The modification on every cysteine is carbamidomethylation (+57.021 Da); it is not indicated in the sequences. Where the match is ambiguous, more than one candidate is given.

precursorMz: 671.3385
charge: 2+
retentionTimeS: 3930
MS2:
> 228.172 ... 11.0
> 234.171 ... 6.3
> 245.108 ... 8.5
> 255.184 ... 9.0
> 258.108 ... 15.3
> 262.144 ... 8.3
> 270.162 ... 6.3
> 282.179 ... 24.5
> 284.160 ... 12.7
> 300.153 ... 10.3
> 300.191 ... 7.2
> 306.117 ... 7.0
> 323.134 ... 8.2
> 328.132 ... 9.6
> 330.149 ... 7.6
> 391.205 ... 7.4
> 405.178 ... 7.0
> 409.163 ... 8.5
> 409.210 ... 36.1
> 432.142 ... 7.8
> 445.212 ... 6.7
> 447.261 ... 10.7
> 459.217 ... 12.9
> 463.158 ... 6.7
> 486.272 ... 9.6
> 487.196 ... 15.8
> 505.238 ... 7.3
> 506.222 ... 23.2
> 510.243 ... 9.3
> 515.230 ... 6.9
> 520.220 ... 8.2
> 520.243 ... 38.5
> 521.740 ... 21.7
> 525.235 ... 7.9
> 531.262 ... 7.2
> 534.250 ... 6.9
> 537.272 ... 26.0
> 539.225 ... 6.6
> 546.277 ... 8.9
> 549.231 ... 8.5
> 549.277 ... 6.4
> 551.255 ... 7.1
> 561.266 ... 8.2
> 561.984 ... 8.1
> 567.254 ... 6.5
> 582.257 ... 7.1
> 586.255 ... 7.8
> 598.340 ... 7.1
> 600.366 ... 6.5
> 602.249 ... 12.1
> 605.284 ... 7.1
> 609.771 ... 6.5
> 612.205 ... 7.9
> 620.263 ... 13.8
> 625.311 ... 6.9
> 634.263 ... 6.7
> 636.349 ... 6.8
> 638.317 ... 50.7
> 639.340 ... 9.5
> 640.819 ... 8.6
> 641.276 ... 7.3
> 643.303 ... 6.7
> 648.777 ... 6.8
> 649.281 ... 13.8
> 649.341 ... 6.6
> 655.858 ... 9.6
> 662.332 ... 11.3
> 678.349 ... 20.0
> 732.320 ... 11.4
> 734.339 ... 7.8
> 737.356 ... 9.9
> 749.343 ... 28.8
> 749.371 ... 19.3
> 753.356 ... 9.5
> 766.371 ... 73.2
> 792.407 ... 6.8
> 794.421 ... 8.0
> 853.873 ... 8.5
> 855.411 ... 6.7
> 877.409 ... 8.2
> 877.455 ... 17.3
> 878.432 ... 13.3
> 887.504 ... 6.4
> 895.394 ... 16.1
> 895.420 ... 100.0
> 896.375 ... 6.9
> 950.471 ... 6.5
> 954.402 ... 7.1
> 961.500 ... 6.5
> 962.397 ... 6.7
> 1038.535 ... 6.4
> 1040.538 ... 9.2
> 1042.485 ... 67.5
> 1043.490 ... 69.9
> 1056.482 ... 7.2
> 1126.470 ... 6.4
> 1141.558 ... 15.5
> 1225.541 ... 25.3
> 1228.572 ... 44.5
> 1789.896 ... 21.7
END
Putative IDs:
1. LSVFEQTQFDK	99%
Precursor mass error: +0.9 ppm
Bond coverage: 9 of 10
Source protein: Uncharacterized protein C4C3.09 (SPBC4C3.09, O43062)
Protein positions: 169-179
Stretches of unproven order: D10-K11
Fragment matches: 258.108 internal EQ, 262.144 y2, 282.179 b3-H2O, 300.191 b3, 391.205 y3-H2O, 405.178 internal FEQ, 409.210 y3, 447.261 b4, 505.238 internal QTQF, 506.222 internal FEQT, 520.243 y4-NH3, 521.740 y8 2+, 537.272 y4, 638.317 y5, 662.332 precursor-H2O 2+, 749.343 y6-NH3, 766.371 y6, 877.409 y7-H2O, 895.420 y7, 1042.485 y8, 1043.490 y8 isotope, 1141.558 y9, 1228.572 y10

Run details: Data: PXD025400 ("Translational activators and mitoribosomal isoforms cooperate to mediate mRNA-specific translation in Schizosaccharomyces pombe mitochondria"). Material from Schizosaccharomyces pombe 927 was analysed. Sample conditions: material: mitochondria; extract: anti-cMyc immunoprecipitate. Cleaved with trypsin. Acquisition was done on timsTOF Pro.